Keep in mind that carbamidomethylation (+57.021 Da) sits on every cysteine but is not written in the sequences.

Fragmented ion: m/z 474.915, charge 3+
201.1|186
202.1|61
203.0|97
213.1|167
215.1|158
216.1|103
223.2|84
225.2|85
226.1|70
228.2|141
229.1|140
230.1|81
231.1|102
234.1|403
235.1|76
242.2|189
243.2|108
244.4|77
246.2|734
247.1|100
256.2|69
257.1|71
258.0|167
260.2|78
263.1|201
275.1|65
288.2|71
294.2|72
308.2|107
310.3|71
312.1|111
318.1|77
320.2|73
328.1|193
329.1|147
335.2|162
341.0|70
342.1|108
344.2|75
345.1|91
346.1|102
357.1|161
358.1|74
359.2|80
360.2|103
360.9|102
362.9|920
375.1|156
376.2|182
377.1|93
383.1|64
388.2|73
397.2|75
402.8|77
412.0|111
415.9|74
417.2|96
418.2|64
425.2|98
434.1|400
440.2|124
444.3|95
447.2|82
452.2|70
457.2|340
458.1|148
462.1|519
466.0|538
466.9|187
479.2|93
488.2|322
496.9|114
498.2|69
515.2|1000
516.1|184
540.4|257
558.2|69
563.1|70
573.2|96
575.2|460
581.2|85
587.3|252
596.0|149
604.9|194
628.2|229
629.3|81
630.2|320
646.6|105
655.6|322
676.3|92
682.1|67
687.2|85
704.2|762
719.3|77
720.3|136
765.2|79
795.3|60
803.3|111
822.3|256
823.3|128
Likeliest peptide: ITESGIGHIPQDR [near certain]
PTMs: none; Molecular formula: C60H99N19O21; Theoretical neutral mass: 1421.7263 Da; Intensity explained: 21%; Organism: Bacillus subtilis; Neutral mass: 1421.723 Da
Assignments:
215.1,b2
344.2,b3
383.1,y6^2
488.2,b5
496.9,y9^2
515.2,y4
516.1,y4 M+1
540.4,y10^2
604.9,y11^2
628.2,y5
629.3,y5 M+1
655.6,y12^2
795.3,b8
822.3,y7
823.3,y7 M+1

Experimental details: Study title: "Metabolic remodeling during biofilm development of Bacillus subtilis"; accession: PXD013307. The sample comes from Bacillus subtilis subsp. subtilis NCIB 3610 = ATCC 6051 = DSM 10. The sample was digested using trypsin. Dissociation method: HCD. Fragment masses are of low resolution, good to about 0.5 m/z.